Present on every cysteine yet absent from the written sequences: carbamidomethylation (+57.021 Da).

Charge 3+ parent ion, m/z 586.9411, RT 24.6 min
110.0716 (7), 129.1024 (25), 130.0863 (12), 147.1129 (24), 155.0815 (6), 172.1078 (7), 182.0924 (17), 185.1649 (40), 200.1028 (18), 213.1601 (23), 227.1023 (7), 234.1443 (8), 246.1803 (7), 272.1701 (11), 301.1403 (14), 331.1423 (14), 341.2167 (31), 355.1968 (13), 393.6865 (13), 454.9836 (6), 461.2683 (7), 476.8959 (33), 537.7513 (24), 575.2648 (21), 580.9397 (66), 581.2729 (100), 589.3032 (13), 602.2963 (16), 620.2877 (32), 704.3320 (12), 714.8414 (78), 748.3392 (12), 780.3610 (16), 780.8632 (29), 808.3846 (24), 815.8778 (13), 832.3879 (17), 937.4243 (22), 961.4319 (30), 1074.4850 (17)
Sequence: QAMPEKHESEMSQVK
Reliability: 0.99
Modifications: none
Chemical formula: C72H119N21O26S2
Theoretical neutral mass: 1757.8077 Da
Explained intensity: 67%
Protein: Transmembrane protein 131 (TMEM131, Q92545)
Order not fixed by the main ion series: P4-K6, S9-M11, S12-Q13
Explained peaks:
110.0716 7 H immonium
129.1024 25 y(1)-H2O+
130.0863 12 y(1)-NH3+
147.1129 24 y(1)+
155.0815 6 ?
172.1078 7 a(2)+
182.0924 17 b(2)-H2O+
185.1649 40 ?
200.1028 18 b(2)+
213.1601 23 ?
227.1023 7 internal PE
234.1443 8 ?
246.1803 7 y(2)+
272.1701 11 ?
301.1403 14 ?
331.1423 14 b(3)+
341.2167 31 ?
355.1968 13 internal PEK
393.6865 13 ?
454.9836 6 ?
461.2683 7 y(4)+
476.8959 33 y(12)+++
537.7513 24 y(9)++
575.2648 21 ?
580.9397 66 prec-H2O+++
581.2729 100 prec-H2O+++ iso1
589.3032 13 ?
602.2963 16 ?
620.2877 32 ?
704.3320 12 y(6)-NH3+
714.8414 78 y(12)++
748.3392 12 ?
780.3610 16 y(13)++
780.8632 29 y(13)++ iso1
808.3846 24 y(7)+
815.8778 13 y(14)++
832.3879 17 ?
937.4243 22 y(8)+
961.4319 30 ?
1074.4850 17 y(9)+

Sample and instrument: Sampled organism(s): Homo sapiens. The enzyme used for digestion was trypsin. Fragmentation = HCD.